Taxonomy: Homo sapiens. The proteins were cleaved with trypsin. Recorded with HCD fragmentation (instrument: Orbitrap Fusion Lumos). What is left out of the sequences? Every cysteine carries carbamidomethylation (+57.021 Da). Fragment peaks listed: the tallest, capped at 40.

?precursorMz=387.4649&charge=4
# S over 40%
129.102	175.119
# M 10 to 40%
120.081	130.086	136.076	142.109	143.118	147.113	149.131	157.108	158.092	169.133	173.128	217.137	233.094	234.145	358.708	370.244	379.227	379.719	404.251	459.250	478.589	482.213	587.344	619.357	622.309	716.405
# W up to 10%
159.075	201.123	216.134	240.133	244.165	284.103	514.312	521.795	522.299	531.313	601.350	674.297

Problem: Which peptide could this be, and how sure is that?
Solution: IMEKKYHNVGLSK (high)

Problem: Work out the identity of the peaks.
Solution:
y1-H2O: 129.102
y12+++: 478.589
y1: 147.113
immonium Y: 136.076
y2: 234.145
y1-NH3: 130.086
y4: 404.251
a2: 217.137
y8++: 459.250
y10++: 587.344
y2-H2O: 216.134

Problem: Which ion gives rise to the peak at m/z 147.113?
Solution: m/z 147.113 is labelled y1, which refers to the last residue (K), charge 1+.

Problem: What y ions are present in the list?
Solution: y1, y2, y4, y8, y10 and y12.

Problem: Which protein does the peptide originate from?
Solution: Heterogeneous nuclear ribonucleoprotein D0 (HNRNPD, Q14103), residues 239 to 251.

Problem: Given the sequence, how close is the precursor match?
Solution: That is an error of -2.1 ppm, since the calculated m/z is 387.4657.